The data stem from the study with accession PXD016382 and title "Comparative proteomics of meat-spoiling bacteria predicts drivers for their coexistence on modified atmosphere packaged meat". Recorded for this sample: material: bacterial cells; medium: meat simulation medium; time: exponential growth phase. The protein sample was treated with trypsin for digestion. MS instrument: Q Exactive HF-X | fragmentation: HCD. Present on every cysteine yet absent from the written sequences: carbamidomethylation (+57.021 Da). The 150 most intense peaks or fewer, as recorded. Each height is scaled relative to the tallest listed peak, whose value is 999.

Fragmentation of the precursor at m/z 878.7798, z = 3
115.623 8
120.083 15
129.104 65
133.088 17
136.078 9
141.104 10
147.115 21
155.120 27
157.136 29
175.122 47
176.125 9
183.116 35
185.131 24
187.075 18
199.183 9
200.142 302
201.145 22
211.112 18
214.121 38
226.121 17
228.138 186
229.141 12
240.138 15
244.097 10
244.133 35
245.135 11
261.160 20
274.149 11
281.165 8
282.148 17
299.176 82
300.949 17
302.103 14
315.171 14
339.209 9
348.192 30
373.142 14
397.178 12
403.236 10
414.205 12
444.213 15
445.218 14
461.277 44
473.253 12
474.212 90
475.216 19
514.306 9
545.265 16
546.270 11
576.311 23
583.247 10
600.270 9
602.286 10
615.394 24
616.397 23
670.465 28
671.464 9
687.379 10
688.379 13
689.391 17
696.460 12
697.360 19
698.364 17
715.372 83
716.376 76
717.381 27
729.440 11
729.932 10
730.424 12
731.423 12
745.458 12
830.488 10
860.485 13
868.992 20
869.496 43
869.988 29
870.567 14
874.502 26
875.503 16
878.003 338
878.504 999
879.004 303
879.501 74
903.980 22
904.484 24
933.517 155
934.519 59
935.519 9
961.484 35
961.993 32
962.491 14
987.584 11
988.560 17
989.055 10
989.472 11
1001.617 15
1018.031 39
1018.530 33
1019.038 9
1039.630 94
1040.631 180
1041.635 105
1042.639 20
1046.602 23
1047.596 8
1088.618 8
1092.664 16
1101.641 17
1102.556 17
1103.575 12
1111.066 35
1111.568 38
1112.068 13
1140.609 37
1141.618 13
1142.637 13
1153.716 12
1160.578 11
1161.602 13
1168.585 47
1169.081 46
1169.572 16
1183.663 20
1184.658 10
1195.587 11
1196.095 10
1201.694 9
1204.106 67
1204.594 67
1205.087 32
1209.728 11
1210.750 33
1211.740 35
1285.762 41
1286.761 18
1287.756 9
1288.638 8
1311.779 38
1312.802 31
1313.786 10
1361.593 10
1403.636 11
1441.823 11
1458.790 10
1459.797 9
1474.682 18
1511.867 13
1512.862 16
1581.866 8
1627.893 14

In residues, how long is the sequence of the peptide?
Peptide length = 23 residues.

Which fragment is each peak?
- y1+ +K, 147.12
- y2+ +N, 261.16
- y3+ +S, 348.19
- y4+ +L, 461.28
- y5+ +D, 576.31
- y6+ +L, 689.39
- y8+ +PF, 933.52
- y9+ +I, 1046.60
- y10+ +H, 1183.66
- y12+ +FQ, 1458.79
- y15++ +ANY, 903.98
- y16++ +D, 961.48
- y17++ +I, 1018.03
- y19++ +GE, 1111.07
- y20++ +D, 1168.59
- y21++ +A, 1204.11
- b2+ +NL, 228.14
- b3+ +A, 299.18
- b4+ +D, 414.21
- b6+ +GE, 600.27
- y1-H2O+, 129.10
- y2-NH3+, 244.13
- y19-NH3++, 1102.56
- y21-NH3++, 1195.59
- b2-NH3+, 211.11
- b3-H2O+, 281.17
- b3-NH3+, 282.15
- b4-NH3+, 397.18
- b6-NH3+, 583.25
- a2+, 200.14
- int(LA-CO), 157.14
- int(LA), 185.13
- int(AD), 187.08
- int(ADG), 244.10
- int(DGE), 302.10
- int(ADGE), 373.14
- immonium F, 120.08
- immonium Y, 136.08
- a2+ isotope, 201.15
- b2+ isotope, 229.14
- y2-NH3+ isotope, 245.14
- y15++ isotope, 904.48
- y8+ isotope, 934.52
- y8+ 2nd isotope, 935.52
- y16++ isotope, 961.99
- y16++ 2nd isotope, 962.49
- y17++ isotope, 1018.53
- y17++ 2nd isotope, 1019.04
- y9+ isotope, 1047.60
- y19++ isotope, 1111.57
- y19++ 2nd isotope, 1112.07
- y20++ isotope, 1169.08
- y10+ isotope, 1184.66
- y21-NH3++ isotope, 1196.10
- y12+ isotope, 1459.80

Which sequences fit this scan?
NLADGEIDANYFQHIPFLDLSNK
Certainty: 99%
Competing matches: n/a
Likely also present: KDAETGLPLVDVILDR/2 at m/z 877.50, with y1+ 175.12, b3+ 315.17, y3+ 403.24, b4+ 444.21, b5+ 545.27, b6+ 602.29, y5+ 615.39, b7+ 715.37, y6+ 730.42, y9+ 1039.63